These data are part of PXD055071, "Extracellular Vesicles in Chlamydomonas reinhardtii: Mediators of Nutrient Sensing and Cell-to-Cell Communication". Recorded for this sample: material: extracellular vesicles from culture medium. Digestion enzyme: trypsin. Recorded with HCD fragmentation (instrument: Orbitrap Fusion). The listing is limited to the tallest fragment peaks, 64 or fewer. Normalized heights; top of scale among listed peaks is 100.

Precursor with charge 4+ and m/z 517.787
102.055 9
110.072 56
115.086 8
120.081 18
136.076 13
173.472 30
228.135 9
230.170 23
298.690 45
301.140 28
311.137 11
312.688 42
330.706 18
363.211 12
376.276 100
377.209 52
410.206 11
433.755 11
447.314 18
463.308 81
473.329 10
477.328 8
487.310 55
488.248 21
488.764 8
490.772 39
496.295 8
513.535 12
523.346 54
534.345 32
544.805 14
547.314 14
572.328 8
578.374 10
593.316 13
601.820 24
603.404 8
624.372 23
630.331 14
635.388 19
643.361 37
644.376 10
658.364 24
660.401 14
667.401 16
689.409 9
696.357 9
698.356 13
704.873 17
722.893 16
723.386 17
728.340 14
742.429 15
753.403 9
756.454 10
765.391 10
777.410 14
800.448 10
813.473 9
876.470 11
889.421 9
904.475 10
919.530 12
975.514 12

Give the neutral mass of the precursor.
Evaluating 4 × (m/z − 1.00728) gives 2067.119 Da.

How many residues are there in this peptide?
14 residues long.

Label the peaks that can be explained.
102.055 immonium E; 110.072 immonium H; 120.081 immonium F; 228.135 internal LN; 230.170 whole tag; 312.688 b4(2+); 330.706 y3(2+); 376.276 y1; 377.209 b5(2+); 433.755 b6(2+); 487.310 b3; 490.772 b7(2+); 513.535 p-17(4+); 523.346 y2; 544.805 y7(2+); 547.314 b8(2+); 593.316 y8-17(2+); 601.820 y8(2+); 624.372 b4; 658.364 y9(2+); 660.401 y3; 696.357 b11-17(2+); 704.873 b11(2+); 722.893 y10(2+); 753.403 b5; 904.475 y5; 975.514 y6

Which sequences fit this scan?
[TMT6plex]-VTGHELNLAEDHFK[TMT6plex]
Posterior probability: 0.99

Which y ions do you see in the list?
y1, y2, y3, y5, y6, y7, y8, y9 and y10.